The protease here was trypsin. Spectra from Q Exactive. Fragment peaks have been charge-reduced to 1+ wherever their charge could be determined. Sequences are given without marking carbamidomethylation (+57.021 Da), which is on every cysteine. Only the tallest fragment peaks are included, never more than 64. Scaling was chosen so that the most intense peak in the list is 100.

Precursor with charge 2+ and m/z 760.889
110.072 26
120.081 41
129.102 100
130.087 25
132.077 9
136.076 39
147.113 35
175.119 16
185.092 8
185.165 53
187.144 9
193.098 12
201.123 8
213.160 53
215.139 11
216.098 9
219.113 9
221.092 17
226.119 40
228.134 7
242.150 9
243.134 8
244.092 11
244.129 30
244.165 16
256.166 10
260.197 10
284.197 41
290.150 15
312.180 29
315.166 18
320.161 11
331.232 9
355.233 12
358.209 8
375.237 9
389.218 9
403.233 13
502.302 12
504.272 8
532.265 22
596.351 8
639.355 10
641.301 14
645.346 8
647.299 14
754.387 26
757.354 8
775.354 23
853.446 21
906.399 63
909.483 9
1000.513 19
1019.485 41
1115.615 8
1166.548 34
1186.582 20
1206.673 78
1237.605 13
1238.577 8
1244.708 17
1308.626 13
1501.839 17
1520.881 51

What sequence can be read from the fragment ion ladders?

The neutral mass is 1519.763 Da for the 2+ precursor at m/z 760.889.

y-ion series, C-terminus onward, starting at 19.018 (water plus a proton):
y1 147.113: +128.095 = K
y2 244.165: +97.052 = P
y3 358.209: +114.044 = N
y(n) 647.299: +289.090 = a gap that could be C(+57.02) + E
y(n) 775.354: +128.055 = Q
y(n) 906.399: +131.045 = M
y(n) 1019.485: +113.086 = L/I
y(n) 1166.548: +147.063 = F
y(n) 1308.626: +142.078 = perhaps A + A
Beyond the last y ion, up to the whole peptide (MH+): 212.14 = a gap that could be L/I + V

Beginning at a proton (1.007), read the b ions from the N-terminus:
b2 213.160: +212.153 = a gap that could be L/I + V
b3 284.197: +71.037 = A
b4 355.233: +71.036 = A
b5 502.302: +147.069 = F

Partial sequence: [212.153 Da]AAFLMQ[289.090 Da]NPK. Each L may be isoleucine.

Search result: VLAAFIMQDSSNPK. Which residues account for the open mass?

VL weighs 212.152, for the gap of 212.153.
DSS weighs 289.091, for the gap of 289.090.
The whole peptide comes to 1519.770 Da, against 1519.763 measured.

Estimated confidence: almost certain
Ions assigned: 120.081 imm(F), 129.102 y1-18, 130.087 y1-17, 147.113 y1, 185.165 a2, 213.160 b2, 244.165 y2, 256.166 LAA internal, 284.197 b3, 290.150 AAF internal, 355.233 b4, 358.209 y3, 403.233 LAAF internal, 502.302 b5, 647.299 y6, 757.354 y7-18, 775.354 y7, 906.399 y8, 1019.485 y9, 1166.548 y10, 1308.626 y12